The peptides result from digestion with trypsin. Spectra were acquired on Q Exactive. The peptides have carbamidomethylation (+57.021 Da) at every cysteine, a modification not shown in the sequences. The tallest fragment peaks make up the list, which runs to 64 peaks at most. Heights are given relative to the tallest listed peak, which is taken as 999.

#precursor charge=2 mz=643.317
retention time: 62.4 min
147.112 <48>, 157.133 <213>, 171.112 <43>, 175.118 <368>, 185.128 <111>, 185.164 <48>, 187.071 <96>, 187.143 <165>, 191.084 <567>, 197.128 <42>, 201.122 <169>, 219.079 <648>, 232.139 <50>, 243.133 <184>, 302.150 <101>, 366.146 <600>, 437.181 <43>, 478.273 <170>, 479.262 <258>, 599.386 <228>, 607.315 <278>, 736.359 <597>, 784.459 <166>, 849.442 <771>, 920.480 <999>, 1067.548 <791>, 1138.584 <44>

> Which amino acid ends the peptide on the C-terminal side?
R, that is, arginine.

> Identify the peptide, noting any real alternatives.
M[+15.9949]AFALEEFVGR
Confidence in the match: near certain

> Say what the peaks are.
AL-CO internal (157.133) | y1+ (175.118) | AL internal (185.128) | a2+ (191.084) | b2+ (219.079) | y2+ (232.139) | LE internal (243.133) | b3-CH4SO+ (302.150) | b3+ (366.146) | b4+ (437.181) | y4+ (478.273) | y5+ (607.315) | y6+ (736.359) | y7+ (849.442) | y8+ (920.480) | y9+ (1067.548) | y10+ (1138.584)